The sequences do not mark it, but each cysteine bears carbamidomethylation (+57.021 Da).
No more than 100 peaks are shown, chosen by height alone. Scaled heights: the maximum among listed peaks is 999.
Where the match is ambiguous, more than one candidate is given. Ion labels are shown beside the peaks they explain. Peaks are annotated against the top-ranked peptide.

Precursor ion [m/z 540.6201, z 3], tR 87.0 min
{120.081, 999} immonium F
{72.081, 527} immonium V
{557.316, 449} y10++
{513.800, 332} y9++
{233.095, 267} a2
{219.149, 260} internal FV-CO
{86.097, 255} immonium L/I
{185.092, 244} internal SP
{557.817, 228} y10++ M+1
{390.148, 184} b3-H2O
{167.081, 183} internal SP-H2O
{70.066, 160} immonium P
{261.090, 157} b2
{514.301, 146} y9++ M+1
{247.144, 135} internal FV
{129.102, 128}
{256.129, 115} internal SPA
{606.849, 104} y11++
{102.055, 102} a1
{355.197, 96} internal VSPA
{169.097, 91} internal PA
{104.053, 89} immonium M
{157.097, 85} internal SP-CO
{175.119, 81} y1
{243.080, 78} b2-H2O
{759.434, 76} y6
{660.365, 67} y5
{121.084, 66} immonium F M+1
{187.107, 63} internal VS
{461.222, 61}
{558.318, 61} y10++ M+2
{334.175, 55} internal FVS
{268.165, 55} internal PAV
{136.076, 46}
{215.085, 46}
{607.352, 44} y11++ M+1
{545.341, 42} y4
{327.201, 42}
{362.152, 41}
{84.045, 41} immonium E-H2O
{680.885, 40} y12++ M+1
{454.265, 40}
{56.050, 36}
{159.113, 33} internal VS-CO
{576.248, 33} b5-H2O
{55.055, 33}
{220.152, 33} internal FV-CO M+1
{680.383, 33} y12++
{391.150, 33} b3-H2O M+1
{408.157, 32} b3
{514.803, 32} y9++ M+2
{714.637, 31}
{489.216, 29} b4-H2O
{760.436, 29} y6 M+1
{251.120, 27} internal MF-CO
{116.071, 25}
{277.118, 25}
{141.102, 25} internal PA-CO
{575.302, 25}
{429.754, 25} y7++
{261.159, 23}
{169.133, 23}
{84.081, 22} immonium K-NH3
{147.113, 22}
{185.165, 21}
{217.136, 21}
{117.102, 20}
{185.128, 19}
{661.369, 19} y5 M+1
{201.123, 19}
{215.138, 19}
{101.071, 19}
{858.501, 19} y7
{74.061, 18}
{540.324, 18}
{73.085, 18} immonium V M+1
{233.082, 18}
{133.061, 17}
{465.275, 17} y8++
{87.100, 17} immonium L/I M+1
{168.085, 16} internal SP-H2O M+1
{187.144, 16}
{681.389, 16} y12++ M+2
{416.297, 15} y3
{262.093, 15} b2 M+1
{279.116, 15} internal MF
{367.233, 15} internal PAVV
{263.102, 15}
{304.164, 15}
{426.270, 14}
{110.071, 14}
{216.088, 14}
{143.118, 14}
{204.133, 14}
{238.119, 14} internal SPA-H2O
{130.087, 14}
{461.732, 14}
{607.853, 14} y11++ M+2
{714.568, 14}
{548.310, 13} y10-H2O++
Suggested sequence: EMFVSPAVVDELKR
Match probability: 0.99
PTMs: none
Elemental formula: C72H118N18O22S
Calculated monoisotopic mass: 1618.8389 Da
Precursor mass error: -0.3 ppm
Bonds covered: 11 of 13
Protein match: Protein mago nashi (CNAG_00994, J9VLM2)
Position in protein: 54-67
Neutral mass: 1618.838 Da
Residues whose order the peaks leave open: E1-M2, L12-K13

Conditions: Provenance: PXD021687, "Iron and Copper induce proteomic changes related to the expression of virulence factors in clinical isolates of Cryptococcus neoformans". In terms of species, the sample is from Cryptococcus neoformans VNI. Sample details: strain: clinical isolate 2807 (VNI); material: cytoplasmic protein extract of yeast cells; medium: minimal medium. The digest was prepared with trypsin. The instrument used was Q Exactive HF.